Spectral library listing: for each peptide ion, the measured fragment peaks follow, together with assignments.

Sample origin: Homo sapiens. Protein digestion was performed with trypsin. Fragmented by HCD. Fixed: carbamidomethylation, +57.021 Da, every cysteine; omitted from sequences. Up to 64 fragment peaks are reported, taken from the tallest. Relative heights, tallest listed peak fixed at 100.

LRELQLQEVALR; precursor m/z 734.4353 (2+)
MZ 101.071 INT 7 [imm(Q)]
MZ 102.056 INT 7 [imm(E)]
MZ 110.072 INT 15
MZ 112.087 INT 6 [imm(R-NH3)]
MZ 115.087 INT 10
MZ 116.071 INT 7
MZ 120.081 INT 20
MZ 129.103 INT 25
MZ 130.086 INT 6
MZ 136.076 INT 10
MZ 143.118 INT 14 [int VA-CO]
MZ 147.113 INT 14
MZ 156.113 INT 6
MZ 157.134 INT 7 [int AL-CO]
MZ 158.093 INT 14 [y(1)-NH3]
MZ 159.092 INT 11
MZ 171.112 INT 9 [int VA]
MZ 175.119 INT 100 [y(1)]
MZ 185.129 INT 7 [int AL]
MZ 201.123 INT 6
MZ 215.140 INT 7
MZ 242.150 INT 9 [int LQ]
MZ 253.166 INT 46 [b(2)-NH3]
MZ 270.193 INT 15 [b(2)]
MZ 271.176 INT 18 [y(2)-NH3]
MZ 288.203 INT 12 [y(2)]
MZ 301.187 INT 18
MZ 320.123 INT 7
MZ 341.219 INT 8
MZ 342.215 INT 12 [y(3)-NH3]
MZ 359.240 INT 11 [y(3)]
MZ 382.209 INT 24 [b(3)-NH3]
MZ 399.236 INT 8 [b(3)]
MZ 458.309 INT 31 [y(4)]
MZ 495.292 INT 6 [b(4)-NH3]
MZ 505.784 INT 17 [b(8)(2+)]
MZ 512.322 INT 7 [b(4)]
MZ 587.355 INT 11 [y(5)]
MZ 640.381 INT 11 [b(5)]
MZ 669.382 INT 13 [y(11)-NH3(2+)]
MZ 677.895 INT 7 [y(11)(2+)]
MZ 687.319 INT 8
MZ 713.429 INT 7
MZ 715.409 INT 20 [y(6)]
MZ 716.917 INT 7
MZ 717.426 INT 11
MZ 725.445 INT 12
MZ 725.931 INT 24
MZ 753.461 INT 9 [b(6)]
MZ 820.384 INT 11
MZ 828.495 INT 29 [y(7)]
MZ 881.530 INT 9 [b(7)]
MZ 939.522 INT 9 [y(8)-NH3]
MZ 956.554 INT 23 [y(8)]
MZ 957.571 INT 9
MZ 982.577 INT 10
MZ 1010.565 INT 37 [b(8)]
MZ 1069.639 INT 19 [y(9)]
MZ 1109.639 INT 12 [b(9)]
MZ 1152.679 INT 7 [a(10)]
MZ 1180.671 INT 29 [b(10)]
MZ 1198.679 INT 39 [y(10)]
MZ 1265.765 INT 20 [a(11)]
MZ 1293.752 INT 23 [b(11)]
Estimated confidence: near certain

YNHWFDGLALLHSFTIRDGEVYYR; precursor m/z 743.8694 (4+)
MZ 110.072 INT 27 [imm(H)]
MZ 136.076 INT 14 [imm(Y)]
MZ 159.092 INT 5 [imm(W)]
MZ 175.119 INT 7 [y(1)]
MZ 261.087 INT 12 [b(2)-NH3]
MZ 278.114 INT 13 [b(2)]
MZ 296.152 INT 4 [int HW-CO]
MZ 306.162 INT 7
MZ 324.146 INT 18 [int HW]
MZ 397.163 INT 27 [b(3)-H2O]
MZ 398.146 INT 13 [b(3)-NH3]
MZ 415.173 INT 43 [b(3)]
MZ 538.752 INT 5
MZ 548.272 INT 17 [y(13)(3+)]
MZ 552.750 INT 7 [b(9)(2+)]
MZ 573.255 INT 8 [a(4)]
MZ 585.963 INT 7 [y(14)(3+)]
MZ 586.310 INT 7
MZ 595.802 INT 5
MZ 600.315 INT 12 [y(4)]
MZ 601.247 INT 15 [b(4)]
MZ 609.291 INT 5 [b(10)(2+)]
MZ 623.659 INT 4 [y(15)(3+)]
MZ 636.328 INT 6 [y(10)(2+)]
MZ 674.592 INT 12 [y(22)(4+)]
MZ 674.843 INT 27 [y(22)(4+)+i]
MZ 675.092 INT 26 [y(22)(4+)+2i]
MZ 704.040 INT 7 [y(18)(3+)]
MZ 709.857 INT 19 [y(11)(2+)]
MZ 734.364 INT 6 [b(12)(2+)]
MZ 734.866 INT 6 [b(12)(2+)+i]
MZ 735.109 INT 9
MZ 735.363 INT 16
MZ 735.610 INT 11
MZ 739.614 INT 13 [p-NH3(4+)]
MZ 739.863 INT 23 [p-NH3(4+)+i]
MZ 740.113 INT 26 [p-NH3(4+)+2i]
MZ 753.374 INT 62 [y(12)(2+)]
MZ 786.380 INT 13 [y(6)]
MZ 791.406 INT 13 [y(20)(3+)]
MZ 791.740 INT 20 [y(20)(3+)+i]
MZ 812.899 INT 5 [y(13)-H2O(2+)]
MZ 813.396 INT 7 [y(13)-NH3(2+)]
MZ 821.904 INT 100 [y(13)(2+)]
MZ 847.759 INT 7
MZ 853.432 INT 15 [y(21)(3+)]
MZ 863.352 INT 10 [b(6)]
MZ 878.447 INT 39 [y(14)(2+)]
MZ 899.122 INT 8 [y(22)(3+)]
MZ 899.453 INT 15 [y(22)(3+)+i]
MZ 901.420 INT 4
MZ 920.368 INT 5 [b(7)]
MZ 934.986 INT 20 [y(15)(2+)]
MZ 941.440 INT 4
MZ 970.507 INT 20 [y(16)(2+)]
MZ 1033.452 INT 9 [b(8)]
MZ 1055.563 INT 5 [y(18)(2+)]
MZ 1056.546 INT 6
MZ 1087.468 INT 7 [b(9)-NH3]
MZ 1104.491 INT 26 [b(9)]
MZ 1113.075 INT 8 [y(19)(2+)]
MZ 1186.605 INT 6 [y(20)(2+)]
MZ 1217.573 INT 16 [b(10)]
MZ 1330.668 INT 9 [b(11)]
Estimated confidence: near certain

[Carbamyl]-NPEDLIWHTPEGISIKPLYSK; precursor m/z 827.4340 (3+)
MZ 110.072 INT 33 [imm(H)]
MZ 115.051 INT 37
MZ 120.081 INT 51
MZ 129.102 INT 92 [y(1)-H2O]
MZ 130.086 INT 18 [y(1)-NH3]
MZ 136.076 INT 23 [imm(Y)]
MZ 147.113 INT 46 [y(1)]
MZ 158.056 INT 31 [b(1)]
MZ 159.092 INT 15 [imm(W)]
MZ 175.119 INT 22
MZ 199.108 INT 43 [y(3)(2+)]
MZ 211.143 INT 13 [int PL]
MZ 212.103 INT 29
MZ 218.150 INT 17
MZ 227.102 INT 39 [int PE]
MZ 234.145 INT 38 [y(2)]
MZ 239.114 INT 24 [int HT]
MZ 240.098 INT 75
MZ 324.147 INT 31 [int WH]
MZ 339.166 INT 23
MZ 341.220 INT 18
MZ 342.131 INT 57 [int PED]
MZ 349.191 INT 19
MZ 397.210 INT 33 [y(3)]
MZ 408.209 INT 50
MZ 409.192 INT 21
MZ 420.226 INT 24
MZ 425.193 INT 22 [int WHT]
MZ 427.212 INT 22
MZ 455.216 INT 30 [int PEDL]
MZ 479.248 INT 98
MZ 482.150 INT 29 [b(4)-NH3]
MZ 499.175 INT 11 [b(4)]
MZ 504.318 INT 23
MZ 541.228 INT 10
MZ 568.303 INT 20
MZ 589.335 INT 9 [y(5)-H2O]
MZ 607.343 INT 100 [y(5)]
MZ 610.286 INT 19
MZ 666.382 INT 32 [y(12)(2+)]
MZ 716.901 INT 20 [y(13)(2+)]
MZ 735.432 INT 24 [y(6)]
MZ 775.083 INT 40 [y(20)(3+)]
MZ 775.415 INT 63 [y(20)(3+)+i]
MZ 778.378 INT 17
MZ 785.434 INT 21 [y(14)(2+)]
MZ 832.457 INT 10
MZ 869.972 INT 21 [y(15)-NH3(2+)]
MZ 878.469 INT 29 [y(15)(2+)]
MZ 891.429 INT 19
MZ 926.013 INT 10 [y(16)-H2O(2+)]
MZ 935.008 INT 10 [y(16)(2+)]
MZ 935.557 INT 45 [y(8)]
MZ 945.539 INT 19
MZ 946.534 INT 21
MZ 992.485 INT 18
MZ 1049.067 INT 23 [y(18)(2+)]
MZ 1094.611 INT 10
MZ 1095.599 INT 9
MZ 1105.650 INT 22 [y(10)]
MZ 1162.590 INT 16
MZ 1313.698 INT 43
MZ 1331.763 INT 87 [y(12)]
MZ 1432.793 INT 25 [y(13)]
Estimated confidence: near certain